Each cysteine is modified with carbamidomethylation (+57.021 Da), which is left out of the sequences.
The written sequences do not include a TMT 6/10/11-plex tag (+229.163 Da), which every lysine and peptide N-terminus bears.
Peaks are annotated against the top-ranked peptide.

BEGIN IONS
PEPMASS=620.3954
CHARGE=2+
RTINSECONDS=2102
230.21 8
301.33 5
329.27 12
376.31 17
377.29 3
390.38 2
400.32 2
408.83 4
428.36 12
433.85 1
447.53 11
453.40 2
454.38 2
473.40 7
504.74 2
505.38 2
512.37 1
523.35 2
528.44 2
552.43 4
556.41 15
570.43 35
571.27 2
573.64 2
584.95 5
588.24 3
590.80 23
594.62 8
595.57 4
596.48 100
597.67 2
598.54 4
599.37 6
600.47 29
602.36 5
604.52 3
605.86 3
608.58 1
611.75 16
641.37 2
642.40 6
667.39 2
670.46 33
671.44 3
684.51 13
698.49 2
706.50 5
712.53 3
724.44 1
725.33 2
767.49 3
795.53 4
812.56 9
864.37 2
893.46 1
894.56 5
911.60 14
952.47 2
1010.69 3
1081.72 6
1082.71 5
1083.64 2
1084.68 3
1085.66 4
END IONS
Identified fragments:
ion	m/z
y1 +K	376.31
y2 +P	473.40
y3 +P	570.43
y4 +N	684.51
y5 +Q	812.56
y6 +V	911.60
b1 +V	329.27
b2 +V	428.36
b3 +Q	556.41
b4 +N	670.46
b5 +P	767.49
y3-H2O	552.43
y5-NH3	795.53
y6-NH3	894.56
a1	301.33
a2	400.32
a3	528.44
precursor-H2O 2+	611.75
y1 M+1	377.29
y3 M+1	571.27
b4 M+1	671.44
Call: VVQNPPK
P(correct): 99%
Mods: only the fixed ones
Formula: C51[13C]8H100N12[15N]2O14
Theoretical neutral mass: 1238.7753 Da
Backbone bonds with an ion: 6 of 6
Source protein: Formin-binding protein 4 (FNBP4, Q8N3X1)
Observed mass: 1238.776 Da
Order not shown by the fragments: none

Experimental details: The sample was sourced from Homo sapiens. The peptides result from digestion with trypsin. The instrument in this experiment was Orbitrap Fusion Lumos; ions were fragmented by CID. Fragment tolerance: 0.5 m/z.